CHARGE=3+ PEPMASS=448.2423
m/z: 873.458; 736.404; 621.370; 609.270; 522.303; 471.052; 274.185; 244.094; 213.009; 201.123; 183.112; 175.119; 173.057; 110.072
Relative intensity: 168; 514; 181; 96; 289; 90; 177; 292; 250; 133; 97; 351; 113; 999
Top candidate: IDGALHDVFLSR
Confidence: probable, 90%
Also possible: none in contention
Calculated monoisotopic mass: 1341.7041 Da | Explained intensity: 81% | Bonds covered: 5 of 11 | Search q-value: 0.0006 | Observed mass: 1341.705 Da
Fragment ions: [(175.119, "y1"), (522.303, "y4"), (621.370, "y5"), (736.404, "y6"), (873.458, "y7"), (201.123, "a2"), (173.057, "internal-DG"), (244.094, "internal-DGA"), (110.072, "immonium H")]

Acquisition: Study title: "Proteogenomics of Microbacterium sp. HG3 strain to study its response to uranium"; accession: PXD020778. The sample originates from Microbacterium sp. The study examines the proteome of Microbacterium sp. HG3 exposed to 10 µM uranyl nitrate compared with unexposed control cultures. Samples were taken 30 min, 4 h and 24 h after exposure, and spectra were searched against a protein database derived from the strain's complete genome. Sample conditions: strain: HG3. The protease used was trypsin. MS instrument: Q Exactive HF.